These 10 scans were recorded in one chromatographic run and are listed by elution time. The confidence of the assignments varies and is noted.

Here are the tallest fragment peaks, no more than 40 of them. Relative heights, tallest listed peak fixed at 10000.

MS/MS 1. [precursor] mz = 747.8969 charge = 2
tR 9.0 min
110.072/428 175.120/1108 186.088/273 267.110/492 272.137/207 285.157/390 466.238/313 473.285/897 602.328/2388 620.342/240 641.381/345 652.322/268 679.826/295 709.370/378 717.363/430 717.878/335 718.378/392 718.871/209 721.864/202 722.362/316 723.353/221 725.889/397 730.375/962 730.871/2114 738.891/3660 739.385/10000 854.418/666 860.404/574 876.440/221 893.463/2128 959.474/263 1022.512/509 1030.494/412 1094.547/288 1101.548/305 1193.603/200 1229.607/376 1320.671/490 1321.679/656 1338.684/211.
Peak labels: y1 = 175.120, y4 = 473.285, y5 = 602.328, y7 = 854.418, b2 = 186.088, b3 = 285.157, b6 = 641.381, b8 = 893.463, b9 = 1022.512, b12 = 1320.671, y2-NH3 = 272.137, y9-NH3 = 1094.547, y10-NH3 = 1193.603, b8-NH3 = 876.440, b12-NH3++ = 652.322, prec-H2O++ = 738.891, prec-NH3++ = 739.385, Imm-H = 110.072, b12 iso1 = 1321.679
First choice: QGVVTRHDELANR (99%)
Precursor error: +6.3 ppm
Taxon: Nitratidesulfovibrio vulgaris
Precursor neutral mass: 1493.779 Da
Probably co-isolated: HEQAAVHAADGYAR [z=2] - b2 = 267.110, y8 = 860.404, y9 = 959.474, y11 = 1101.548, y12 = 1229.607

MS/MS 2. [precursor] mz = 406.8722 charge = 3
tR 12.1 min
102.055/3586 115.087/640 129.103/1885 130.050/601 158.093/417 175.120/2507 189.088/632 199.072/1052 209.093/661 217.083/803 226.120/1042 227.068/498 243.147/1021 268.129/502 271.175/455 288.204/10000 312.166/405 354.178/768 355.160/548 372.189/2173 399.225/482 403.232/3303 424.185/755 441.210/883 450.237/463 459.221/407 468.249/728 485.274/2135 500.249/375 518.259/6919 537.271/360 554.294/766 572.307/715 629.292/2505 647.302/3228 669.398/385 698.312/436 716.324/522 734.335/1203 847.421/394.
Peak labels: y1 = 175.120, y2 = 288.204, y3 = 403.232, y4 = 518.259, y5 = 647.302, y6 = 734.335, y7 = 847.421, b2 = 243.147, b3 = 372.189, b4 = 485.274, b5 = 572.307, y1-NH3 = 158.093, y2-NH3 = 271.175, y4-H2O = 500.249, y5-H2O = 629.292, y6-H2O = 716.324, b2-NH3 = 226.120, b3-H2O = 354.178, b3-NH3 = 355.160, b4-NH3 = 468.249, b5-H2O = 554.294, internal-SE-CO = 189.088, internal-SE-H2O = 199.072, internal-SE = 217.083, Imm-E = 102.055
First choice: NKELSEDDLR (99%)
Precursor error: +4.9 ppm
Taxon: Nitratidesulfovibrio vulgaris
Precursor neutral mass: 1217.595 Da

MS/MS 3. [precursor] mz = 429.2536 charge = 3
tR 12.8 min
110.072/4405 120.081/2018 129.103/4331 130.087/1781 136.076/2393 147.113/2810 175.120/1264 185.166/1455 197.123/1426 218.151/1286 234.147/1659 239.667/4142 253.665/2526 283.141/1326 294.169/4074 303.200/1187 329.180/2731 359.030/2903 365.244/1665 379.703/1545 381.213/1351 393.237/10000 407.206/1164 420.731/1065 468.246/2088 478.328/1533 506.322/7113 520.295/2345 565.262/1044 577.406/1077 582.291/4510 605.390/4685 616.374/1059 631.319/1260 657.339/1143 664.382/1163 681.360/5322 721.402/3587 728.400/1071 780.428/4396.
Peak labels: y1 = 147.113, y2 = 234.147, y3 = 381.213, y4 = 468.246, y5 = 582.291, y6 = 681.360, y7 = 780.428, b2 = 294.169, b3 = 393.237, b3++ = 197.123, b4 = 506.322, b4++ = 253.665, b5 = 605.390, b5++ = 303.200, y1-H2O = 129.103, y1-NH3 = 130.087, y5-NH3 = 565.262, a3 = 365.244, a4 = 478.328, Imm-H = 110.072, Imm-F = 120.081
First choice: RHVIVVNSFSK (99%)
Precursor error: +6.8 ppm
Taxon: Nitratidesulfovibrio vulgaris
Precursor neutral mass: 1284.739 Da

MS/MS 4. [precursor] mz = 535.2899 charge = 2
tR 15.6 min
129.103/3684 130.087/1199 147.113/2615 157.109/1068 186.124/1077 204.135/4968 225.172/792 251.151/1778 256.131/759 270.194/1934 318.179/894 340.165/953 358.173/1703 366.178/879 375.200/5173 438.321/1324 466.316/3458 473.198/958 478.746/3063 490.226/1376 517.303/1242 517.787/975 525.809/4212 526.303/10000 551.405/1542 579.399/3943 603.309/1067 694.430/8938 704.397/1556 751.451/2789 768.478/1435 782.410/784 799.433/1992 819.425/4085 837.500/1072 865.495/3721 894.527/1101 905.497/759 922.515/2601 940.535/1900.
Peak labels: y6 = 704.397, y7 = 819.425, y8++ = 478.746, b2 = 251.151, b3 = 366.178, y1-H2O = 157.109
First choice: LHDILSESR (90%)
Precursor error: +8.3 ppm
Taxon: Nitratidesulfovibrio vulgaris
Precursor neutral mass: 1068.565 Da
Probably co-isolated: RLPVLDGNGK [z=2] - y1 = 147.113, y2 = 204.135, b2 = 270.194, y3 = 318.179, y4 = 375.200, b4 = 466.316, y5 = 490.226, b5 = 579.399, y6 = 603.309, b6 = 694.430, b7 = 751.451, y8 = 799.433, b8 = 865.495, b9 = 922.515

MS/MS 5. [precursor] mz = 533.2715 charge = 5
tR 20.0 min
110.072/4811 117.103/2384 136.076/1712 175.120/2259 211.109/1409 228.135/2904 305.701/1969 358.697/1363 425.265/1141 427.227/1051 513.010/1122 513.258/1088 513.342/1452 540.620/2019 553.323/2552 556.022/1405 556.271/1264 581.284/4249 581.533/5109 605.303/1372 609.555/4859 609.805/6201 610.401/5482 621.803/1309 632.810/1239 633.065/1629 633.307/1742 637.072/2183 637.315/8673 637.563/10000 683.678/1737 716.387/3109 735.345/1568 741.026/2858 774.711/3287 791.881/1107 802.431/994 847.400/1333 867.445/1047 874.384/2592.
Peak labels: y1 = 175.120, y3 = 425.265, y4 = 553.323, y5 = 716.387, y5++ = 358.697, y6++ = 427.227, y13+++ = 540.620, y16+++ = 683.678, y18+++ = 741.026, y19+++ = 774.711, b2 = 228.135, b2-NH3 = 211.109, Imm-H = 110.072, Imm-Y = 136.076
First choice: VQLTGDHYEPDREVGLHYQIHR (90%)
Precursor error: +6.1 ppm
Taxon: Nitratidesulfovibrio vulgaris
Precursor neutral mass: 2661.321 Da

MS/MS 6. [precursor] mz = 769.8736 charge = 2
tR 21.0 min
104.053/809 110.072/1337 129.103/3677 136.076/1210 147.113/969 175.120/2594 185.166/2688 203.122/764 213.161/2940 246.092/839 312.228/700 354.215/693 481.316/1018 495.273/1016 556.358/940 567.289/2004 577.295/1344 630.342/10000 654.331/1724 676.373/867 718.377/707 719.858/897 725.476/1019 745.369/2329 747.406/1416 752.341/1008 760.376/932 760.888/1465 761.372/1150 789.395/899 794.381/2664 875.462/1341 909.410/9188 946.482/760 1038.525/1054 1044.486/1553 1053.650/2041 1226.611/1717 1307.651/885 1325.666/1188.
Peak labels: y1 = 175.120, y6 = 630.342, y7 = 745.369, y10 = 1044.486, b4 = 495.273, b7 = 794.381, b8 = 909.410, Imm-M = 104.053
First choice: (-17.03)-QINRPSDDPVGMAR (90%)
Precursor error: +1.2 ppm
Taxon: Nitratidesulfovibrio vulgaris
Precursor neutral mass: 1537.733 Da

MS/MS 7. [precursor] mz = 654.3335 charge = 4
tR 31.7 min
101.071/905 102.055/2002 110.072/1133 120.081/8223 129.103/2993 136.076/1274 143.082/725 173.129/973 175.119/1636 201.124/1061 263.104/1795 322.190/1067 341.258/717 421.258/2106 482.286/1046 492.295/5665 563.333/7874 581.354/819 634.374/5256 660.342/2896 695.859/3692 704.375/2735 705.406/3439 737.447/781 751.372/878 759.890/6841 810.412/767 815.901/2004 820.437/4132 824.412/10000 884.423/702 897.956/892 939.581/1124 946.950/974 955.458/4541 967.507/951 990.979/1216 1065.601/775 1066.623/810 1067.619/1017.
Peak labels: y1 = 175.119, y2 = 322.190, y3 = 421.258, y4 = 492.295, y5 = 563.333, y6 = 634.374, y7 = 705.406, y8 = 820.437, y9 = 967.507, b13++ = 660.342, b14++ = 695.859, b15++ = 759.890, b16++ = 824.412, b17++ = 897.956, b18++ = 955.458, b19++ = 990.979, b15-NH3++ = 751.372, b16-NH3++ = 815.901, b18-NH3++ = 946.950, internal-AA = 143.082, internal-FD = 263.104, Imm-Q = 101.071, Imm-E = 102.055, Imm-H = 110.072, Imm-F = 120.081
First choice: KAAGLEQGQAHLDAQEFDAAAAVFR (99%)
Precursor error: +4.3 ppm
Taxon: Nitratidesulfovibrio vulgaris
Precursor neutral mass: 2613.305 Da

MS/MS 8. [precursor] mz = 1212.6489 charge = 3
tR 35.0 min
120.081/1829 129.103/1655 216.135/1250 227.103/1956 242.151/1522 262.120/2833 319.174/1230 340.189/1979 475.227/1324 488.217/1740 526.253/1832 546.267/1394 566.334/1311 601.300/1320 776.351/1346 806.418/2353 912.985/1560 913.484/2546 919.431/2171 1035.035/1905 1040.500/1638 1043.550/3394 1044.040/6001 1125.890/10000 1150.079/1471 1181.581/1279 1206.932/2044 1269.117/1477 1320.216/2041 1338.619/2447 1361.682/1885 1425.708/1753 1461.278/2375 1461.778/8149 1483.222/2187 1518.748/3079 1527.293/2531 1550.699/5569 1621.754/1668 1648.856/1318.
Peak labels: y3 = 319.174, y29++ = 1461.278, b3 = 242.151, y5-NH3 = 488.217, y6-NH3 = 601.300, b7-H2O = 566.334
First choice: GALVGSVMPGEPADKAGIKAGDILLKVEGEDIADSGR (60%); else other (40%)
Precursor neutral mass: 3634.925 Da
Probably co-isolated: FNPELADQGKNPFVLESKAPDGTMQDFLAGENR [z=3] - b2 = 262.120, y4 = 475.227, y5 = 546.267, y7 = 806.418, y12 = 1338.619, y14 = 1550.699

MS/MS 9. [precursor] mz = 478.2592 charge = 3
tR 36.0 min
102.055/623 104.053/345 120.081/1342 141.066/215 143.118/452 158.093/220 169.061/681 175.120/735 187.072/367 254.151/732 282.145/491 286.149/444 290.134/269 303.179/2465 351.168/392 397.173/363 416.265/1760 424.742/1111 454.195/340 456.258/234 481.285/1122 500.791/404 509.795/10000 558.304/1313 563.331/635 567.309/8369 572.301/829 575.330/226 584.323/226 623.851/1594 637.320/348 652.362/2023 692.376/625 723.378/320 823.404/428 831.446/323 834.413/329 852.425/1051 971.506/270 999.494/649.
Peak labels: y1 = 175.120, y3 = 303.179, y4 = 416.265, y5 = 563.331, y6 = 692.376, y7++ = 424.742, y8++ = 481.285, y9++ = 509.795, y10++ = 567.309, y11++ = 623.851, y12++ = 652.362, b2 = 187.072, y1-NH3 = 158.093, y3-NH3 = 286.149, y7-NH3 = 831.446, y9-H2O++ = 500.791, y10-H2O++ = 558.304, b2-H2O = 169.061, b3-H2O = 282.145, b4-H2O = 397.173, b5-H2O = 454.195, b7-H2O = 723.378, b8-H2O = 852.425, b9-H2O = 999.494, a1 = 102.055, internal-GLRE = 456.258, Imm-F = 120.081
First choice: EGLDGLREFLGAR (99%)
Precursor error: +6.1 ppm
Taxon: Nitratidesulfovibrio vulgaris
Precursor neutral mass: 1431.756 Da

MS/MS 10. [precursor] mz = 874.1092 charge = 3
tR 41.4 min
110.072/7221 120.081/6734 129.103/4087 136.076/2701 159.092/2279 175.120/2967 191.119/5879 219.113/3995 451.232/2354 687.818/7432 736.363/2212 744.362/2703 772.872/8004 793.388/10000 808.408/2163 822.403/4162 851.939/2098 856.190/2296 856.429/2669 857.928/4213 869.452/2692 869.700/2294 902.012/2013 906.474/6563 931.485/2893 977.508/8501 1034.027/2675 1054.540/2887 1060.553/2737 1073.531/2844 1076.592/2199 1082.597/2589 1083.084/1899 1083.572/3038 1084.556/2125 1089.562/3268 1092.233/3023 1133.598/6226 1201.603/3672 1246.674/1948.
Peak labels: y1 = 175.120, y3 = 451.232, y6 = 736.363, y7 = 793.388, y8 = 906.474, y9 = 977.508, y11 = 1133.598, y12 = 1246.674, y18++ = 1034.027, y19++ = 1084.556, y21++ = 1201.603, b2 = 219.113, b9 = 1073.531, b11++ = 687.818, b12++ = 744.362, b13++ = 772.872, b14++ = 822.403, b15++ = 857.928, a2 = 191.119, Imm-H = 110.072, Imm-F = 120.081, Imm-W = 159.092
First choice: AFSFTPREHWDIGVALGGLDFER (99%)
Precursor error: +7.2 ppm
Taxon: Nitratidesulfovibrio vulgaris
Precursor neutral mass: 2619.306 Da

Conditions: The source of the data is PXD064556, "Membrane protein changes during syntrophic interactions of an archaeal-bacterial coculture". Species in the dataset: Nitratidesulfovibrio vulgaris str. Hildenborough and Methanococcus maripaludis S2. The proteins underwent trypsin digestion. MS/MS on Orbitrap Exploris 480, fragmentation by HCD.